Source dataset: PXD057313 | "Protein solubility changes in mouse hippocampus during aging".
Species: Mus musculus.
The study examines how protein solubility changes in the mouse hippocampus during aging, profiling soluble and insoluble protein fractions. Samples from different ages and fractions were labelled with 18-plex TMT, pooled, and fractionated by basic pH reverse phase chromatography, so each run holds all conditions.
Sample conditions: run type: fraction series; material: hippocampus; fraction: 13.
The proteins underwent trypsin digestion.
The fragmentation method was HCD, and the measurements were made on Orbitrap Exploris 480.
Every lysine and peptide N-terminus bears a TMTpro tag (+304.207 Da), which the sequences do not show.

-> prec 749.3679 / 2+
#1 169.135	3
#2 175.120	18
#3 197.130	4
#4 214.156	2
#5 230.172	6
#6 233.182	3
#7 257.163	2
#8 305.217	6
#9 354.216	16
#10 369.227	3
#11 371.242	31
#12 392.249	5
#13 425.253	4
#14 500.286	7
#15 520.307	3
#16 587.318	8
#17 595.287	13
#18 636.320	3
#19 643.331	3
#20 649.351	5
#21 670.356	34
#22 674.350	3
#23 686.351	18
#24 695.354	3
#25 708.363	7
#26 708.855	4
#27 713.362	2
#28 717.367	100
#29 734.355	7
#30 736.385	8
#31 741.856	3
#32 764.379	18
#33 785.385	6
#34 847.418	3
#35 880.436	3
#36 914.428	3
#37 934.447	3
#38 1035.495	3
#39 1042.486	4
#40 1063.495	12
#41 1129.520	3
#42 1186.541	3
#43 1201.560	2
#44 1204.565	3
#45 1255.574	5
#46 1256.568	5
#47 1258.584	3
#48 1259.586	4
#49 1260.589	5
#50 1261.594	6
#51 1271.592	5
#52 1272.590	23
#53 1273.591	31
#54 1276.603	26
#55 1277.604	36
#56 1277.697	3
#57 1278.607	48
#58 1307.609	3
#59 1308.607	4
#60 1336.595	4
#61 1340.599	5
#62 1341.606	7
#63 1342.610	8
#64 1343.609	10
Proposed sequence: SQEDM(ox)SEPVR
Assignment confidence: 99%
Chemical formula: C54[13C]7H101N15[15N]2O24S
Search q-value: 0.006
From protein: CLIP-associating protein 2 (Clasp2, Q8BRT1)
Protein positions: 947-956
Taxon: Mus musculus
Neutral mass: 1496.721 Da
Order not fixed by the main ion series: P8-V9
Peaks accounted for: y1 = 175.12 | y3 = 371.24 | y4 = 500.29 | y5 = 587.32 | y6 = 734.36 | b1 = 392.25 | b2 = 520.31 | b3 = 649.35 | b4 = 764.38 | y2-NH3 = 257.16 | y3-NH3 = 354.22 | y6-CH4SO = 670.36 | y7-CH4SO = 785.39 | y8-CH4SO = 914.43 | y9-CH4SO = 1042.49 | b5-CH4SO = 847.42 | b6-CH4SO = 934.45 | b7-CH4SO = 1063.50 | a4 = 736.39 | prec-CH4SO++ = 717.37 | cleaved tag = 305.22